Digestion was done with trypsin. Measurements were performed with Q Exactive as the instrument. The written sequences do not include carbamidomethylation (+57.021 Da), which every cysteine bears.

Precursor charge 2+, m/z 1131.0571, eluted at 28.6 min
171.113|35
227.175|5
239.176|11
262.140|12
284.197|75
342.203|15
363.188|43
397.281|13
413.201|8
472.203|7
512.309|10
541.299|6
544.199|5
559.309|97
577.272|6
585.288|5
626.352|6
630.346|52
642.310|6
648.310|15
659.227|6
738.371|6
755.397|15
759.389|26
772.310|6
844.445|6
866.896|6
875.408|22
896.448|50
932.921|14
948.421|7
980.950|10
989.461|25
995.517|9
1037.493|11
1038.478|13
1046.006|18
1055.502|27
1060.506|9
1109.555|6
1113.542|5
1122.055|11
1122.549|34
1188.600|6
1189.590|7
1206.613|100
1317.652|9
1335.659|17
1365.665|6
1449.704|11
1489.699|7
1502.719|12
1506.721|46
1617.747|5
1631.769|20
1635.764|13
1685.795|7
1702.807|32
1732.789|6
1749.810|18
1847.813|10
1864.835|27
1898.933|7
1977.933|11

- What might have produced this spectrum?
  * AVILDNEGNEPNVHEAPVTDK (99%)

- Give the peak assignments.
  b2 (171.113); internal-IL (227.175); y2 (262.140); b3 (284.197); internal-ILD (342.203); y3 (363.188); b4 (397.281); internal-PVTD (413.201); internal-LDNE (472.203); b5 (512.309); y5-H2O (541.299); y5 (559.309); internal-PNVHE (577.272); b6 (626.352); y6 (630.346); internal-PNVHEA (648.310); b7-NH3 (738.371); b7 (755.397); y7 (759.389); y16-NH3++ (866.896); y16++ (875.408); y8 (896.448); y17++ (932.921); y18-NH3++ (980.950); y18++ (989.461); y9 (995.517); b10-H2O (1037.493); b10-NH3 (1038.478); y19++ (1046.006); b10 (1055.502); y10 (1109.555); parent-H2O++ (1122.055); parent-NH3++ (1122.549); y11-H2O (1188.600); y11-NH3 (1189.590); y11 (1206.613); y12-H2O (1317.652); y12 (1335.659); b13 (1365.665); y13 (1449.704); y14-NH3 (1489.699); b14 (1502.719); y14 (1506.721); y15-H2O (1617.747); b15 (1631.769); y15 (1635.764); b16 (1702.807); y16-NH3 (1732.789); y16 (1749.810); y17-NH3 (1847.813); y17 (1864.835); b18 (1898.933); y18 (1977.933)

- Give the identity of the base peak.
  Assignment for m/z 1206.613: y11, i.e. the last 11 residues (PNVHEAPVTDK), charge 1+.

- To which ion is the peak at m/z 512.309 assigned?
  You are looking at b5 at m/z 512.309, which corresponds to the first 5 residues (AVILD), charge 1+.

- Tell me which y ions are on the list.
  y2, y3, y5, y6, y7, y8, y9, y10, y11, y12, y13, y14, y15, y16, y17, y18 and y19.